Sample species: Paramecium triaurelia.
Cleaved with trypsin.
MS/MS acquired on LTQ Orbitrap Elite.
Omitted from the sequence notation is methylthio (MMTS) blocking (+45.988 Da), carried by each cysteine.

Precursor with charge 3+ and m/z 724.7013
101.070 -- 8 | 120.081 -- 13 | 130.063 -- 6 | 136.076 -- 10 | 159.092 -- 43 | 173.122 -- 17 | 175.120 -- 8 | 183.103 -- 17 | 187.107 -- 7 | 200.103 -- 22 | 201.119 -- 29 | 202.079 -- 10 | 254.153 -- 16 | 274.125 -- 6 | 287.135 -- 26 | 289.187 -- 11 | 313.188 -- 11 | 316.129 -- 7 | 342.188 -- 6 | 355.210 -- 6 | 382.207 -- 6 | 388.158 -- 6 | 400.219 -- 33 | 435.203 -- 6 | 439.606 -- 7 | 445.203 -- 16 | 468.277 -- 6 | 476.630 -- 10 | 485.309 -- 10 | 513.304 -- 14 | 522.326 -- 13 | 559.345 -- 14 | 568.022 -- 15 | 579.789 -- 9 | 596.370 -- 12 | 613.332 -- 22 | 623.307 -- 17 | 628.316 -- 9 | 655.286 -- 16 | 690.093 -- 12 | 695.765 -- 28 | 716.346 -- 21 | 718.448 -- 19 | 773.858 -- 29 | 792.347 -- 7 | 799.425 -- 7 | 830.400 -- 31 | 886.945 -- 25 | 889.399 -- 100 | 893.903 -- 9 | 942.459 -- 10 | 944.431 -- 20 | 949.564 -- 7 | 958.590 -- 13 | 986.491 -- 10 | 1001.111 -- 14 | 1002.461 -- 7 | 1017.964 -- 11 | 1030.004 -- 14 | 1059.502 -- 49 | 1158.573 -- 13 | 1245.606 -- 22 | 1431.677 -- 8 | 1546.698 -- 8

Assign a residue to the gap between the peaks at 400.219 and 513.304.
The residue matching the gap of 113.085 is leucine or isoleucine (L/I), residue mass 113.084.

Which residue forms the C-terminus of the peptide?
R (arginine).

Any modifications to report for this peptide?
No, there is none to report.

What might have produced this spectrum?
ISAQLLDWSVGLPHGYMER
Confidence: near certain, 99%

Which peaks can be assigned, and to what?
y1 = 175.12, y3 = 435.20, y5 = 655.29, y6 = 792.35, y7 = 889.40, y7^2 = 445.20, y9 = 1059.50, y10 = 1158.57, y10^2 = 579.79, y11 = 1245.61, y11^2 = 623.31, y12 = 1431.68, y12^2 = 716.35, y13 = 1546.70, y13^2 = 773.86, y14^2 = 830.40, y15^2 = 886.95, y17^2 = 986.49, y18^2 = 1030.00, b4 = 400.22, b5 = 513.30, y2-NH3 = 287.14, y6-NH3^2 = 388.16, y16-NH3^2 = 942.46, b3-H2O = 254.15, b4-H2O = 382.21, a5 = 485.31, internal SV = 187.11, internal AQ = 200.10, internal AQL = 313.19, Imm-Q = 101.07, Imm-Y = 136.08, Imm-W = 159.09

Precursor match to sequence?
The m/z should be 724.7017 in theory, so the error is -0.6 ppm.

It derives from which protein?
H-type lectin domain-containing protein (POCTA_138.1.T0940066, A0A8S1WJM2, Paramecium octaurelia), residues 65 to 83 (other genes whose proteins hold it: 2).

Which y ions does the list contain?
y1, y3, y5, y6, y7, y9, y10, y11, y12, y13, y14, y15, y17 and y18.